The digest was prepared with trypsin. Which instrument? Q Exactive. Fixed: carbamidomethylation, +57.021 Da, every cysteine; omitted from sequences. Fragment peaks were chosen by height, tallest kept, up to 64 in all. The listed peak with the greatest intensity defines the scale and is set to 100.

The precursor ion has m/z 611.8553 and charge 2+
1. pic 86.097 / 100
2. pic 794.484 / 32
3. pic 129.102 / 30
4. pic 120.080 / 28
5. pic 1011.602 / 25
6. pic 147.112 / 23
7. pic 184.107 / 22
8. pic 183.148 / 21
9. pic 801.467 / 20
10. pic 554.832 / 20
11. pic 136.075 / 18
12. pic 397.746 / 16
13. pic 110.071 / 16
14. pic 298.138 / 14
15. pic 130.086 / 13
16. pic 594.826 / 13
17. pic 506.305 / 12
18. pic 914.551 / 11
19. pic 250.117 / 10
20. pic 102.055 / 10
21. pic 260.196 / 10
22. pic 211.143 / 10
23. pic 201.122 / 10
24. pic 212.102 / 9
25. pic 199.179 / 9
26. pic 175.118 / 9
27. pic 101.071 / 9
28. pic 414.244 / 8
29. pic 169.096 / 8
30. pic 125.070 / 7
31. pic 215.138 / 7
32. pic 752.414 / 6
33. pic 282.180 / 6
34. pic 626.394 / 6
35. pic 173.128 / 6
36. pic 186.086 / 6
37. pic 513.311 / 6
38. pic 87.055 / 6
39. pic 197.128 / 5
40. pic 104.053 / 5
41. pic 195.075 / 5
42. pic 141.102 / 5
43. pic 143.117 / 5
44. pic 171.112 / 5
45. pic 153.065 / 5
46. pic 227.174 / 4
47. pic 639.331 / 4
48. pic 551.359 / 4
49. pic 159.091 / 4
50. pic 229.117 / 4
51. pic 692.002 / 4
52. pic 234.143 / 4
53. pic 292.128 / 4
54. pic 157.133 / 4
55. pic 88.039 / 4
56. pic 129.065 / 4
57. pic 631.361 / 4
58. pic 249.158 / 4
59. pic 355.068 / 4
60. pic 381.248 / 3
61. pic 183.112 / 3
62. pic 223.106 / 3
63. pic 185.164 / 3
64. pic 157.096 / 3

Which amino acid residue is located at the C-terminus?
Lysine [K].

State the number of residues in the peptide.
The peptide is 11 residues long.

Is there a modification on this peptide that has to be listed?
No.

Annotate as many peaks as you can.
y1 +K at 147.112; y2 +L at 260.196; y5 +EEI at 631.361; y7 +GL at 801.467; y8 +L at 914.551; y9 +P at 1011.602; y9 2+ at 506.305; y10 2+ +P at 554.832; b2 +NP at 212.102; y1-H2O at 129.102; y1-NH3 at 130.086; b2-NH3 at 195.075; b3-NH3 at 292.128; a1 at 87.055; a2 at 184.107; LG-CO internal at 143.117; LG internal at 171.112; PL-CO internal at 183.148; IL-CO internal at 199.179; PL internal at 211.143; IL internal at 227.174; PLGL internal at 381.248; PLGLEE internal at 639.331; L/I immonium at 86.097; E immonium at 102.055

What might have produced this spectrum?
NPPLGLEEILK
Estimated probability: 99%